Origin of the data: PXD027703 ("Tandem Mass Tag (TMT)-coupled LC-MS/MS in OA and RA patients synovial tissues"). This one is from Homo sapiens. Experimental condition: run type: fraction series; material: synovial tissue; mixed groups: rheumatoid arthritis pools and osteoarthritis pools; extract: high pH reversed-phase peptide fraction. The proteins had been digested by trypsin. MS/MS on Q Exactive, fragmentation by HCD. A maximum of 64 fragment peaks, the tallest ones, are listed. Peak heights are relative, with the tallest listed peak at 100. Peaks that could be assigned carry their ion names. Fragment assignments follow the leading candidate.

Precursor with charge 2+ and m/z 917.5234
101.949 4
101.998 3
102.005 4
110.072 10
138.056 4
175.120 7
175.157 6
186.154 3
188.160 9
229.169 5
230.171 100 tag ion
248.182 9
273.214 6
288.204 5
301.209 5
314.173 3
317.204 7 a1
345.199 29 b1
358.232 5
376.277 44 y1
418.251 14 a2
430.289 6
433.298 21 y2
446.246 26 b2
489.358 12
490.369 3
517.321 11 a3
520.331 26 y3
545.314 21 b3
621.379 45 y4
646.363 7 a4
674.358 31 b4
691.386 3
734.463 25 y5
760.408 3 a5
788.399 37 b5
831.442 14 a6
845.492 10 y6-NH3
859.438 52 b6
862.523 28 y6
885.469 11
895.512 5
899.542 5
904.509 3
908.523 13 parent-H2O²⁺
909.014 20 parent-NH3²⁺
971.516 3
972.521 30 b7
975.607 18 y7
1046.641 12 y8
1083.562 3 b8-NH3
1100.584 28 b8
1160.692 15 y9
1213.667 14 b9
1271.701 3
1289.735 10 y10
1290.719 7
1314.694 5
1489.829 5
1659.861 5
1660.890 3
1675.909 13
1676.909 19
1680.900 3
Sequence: (tmt)-DTVENAIQITSGK(tmt) (prob. 99%)
Formula: C73[13C]8H138N18[15N]2O27
Error: +4.0 ppm
From protein: Prolyl endopeptidase FAP (FAP, Q12884)
Organism: Homo sapiens
Order not fixed by the main ion series: none